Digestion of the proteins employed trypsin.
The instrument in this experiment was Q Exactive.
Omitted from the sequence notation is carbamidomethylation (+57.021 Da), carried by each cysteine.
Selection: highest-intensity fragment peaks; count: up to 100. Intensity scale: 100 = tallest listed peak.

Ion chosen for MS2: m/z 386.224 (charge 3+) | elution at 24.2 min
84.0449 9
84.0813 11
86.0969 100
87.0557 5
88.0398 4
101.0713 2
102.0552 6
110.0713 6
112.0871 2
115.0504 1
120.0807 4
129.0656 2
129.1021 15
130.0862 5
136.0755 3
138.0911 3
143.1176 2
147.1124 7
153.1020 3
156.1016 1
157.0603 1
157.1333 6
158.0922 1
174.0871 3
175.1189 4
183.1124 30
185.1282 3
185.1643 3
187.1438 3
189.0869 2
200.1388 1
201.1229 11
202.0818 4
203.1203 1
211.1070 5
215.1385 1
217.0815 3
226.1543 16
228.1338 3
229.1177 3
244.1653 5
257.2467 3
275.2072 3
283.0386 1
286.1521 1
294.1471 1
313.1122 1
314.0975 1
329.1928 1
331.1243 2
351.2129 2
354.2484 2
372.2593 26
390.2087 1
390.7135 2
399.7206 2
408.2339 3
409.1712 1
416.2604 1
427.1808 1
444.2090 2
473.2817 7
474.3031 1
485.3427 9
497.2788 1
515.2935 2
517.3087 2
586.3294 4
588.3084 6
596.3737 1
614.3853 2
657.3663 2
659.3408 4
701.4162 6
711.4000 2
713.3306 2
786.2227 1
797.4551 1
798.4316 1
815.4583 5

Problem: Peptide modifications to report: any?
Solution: No, none to report.

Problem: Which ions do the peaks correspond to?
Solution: y1 +K 147.11 | y2 +K 275.21 | y3 +P 372.26 | y4 +I 485.34 | y5 +E 614.39 | y6 +S 701.42 | y6 2+ 351.21 | y7 +N 815.46 | y7 2+ 408.23 | b2 +EV 229.12 | y1-H2O 129.10 | y1-NH3 130.09 | y3-H2O 354.25 | y5-H2O 596.37 | y7-H2O 797.46 | y7-NH3 798.43 | y7-NH3 2+ 399.72 | b2-H2O 211.11 | a1 102.06 | a2 201.12 | int(NS-CO) 174.09 | int(SE-CO) 189.09 | int(IN-CO) 200.14 | int(NS) 202.08 | int(SE) 217.08 | int(PK) 226.15 | int(IN) 228.13 | int(NSE-H2O) 313.11 | int(NSE) 331.12 | int(INSE) 444.21 | immonium E-H2O 84.04 | immonium K-NH3 84.08 | immonium L/I 86.10 | immonium N 87.06

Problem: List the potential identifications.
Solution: EVINSEIPKK (very high, 99%)

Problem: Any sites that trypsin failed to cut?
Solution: 1 left uncut: after K9.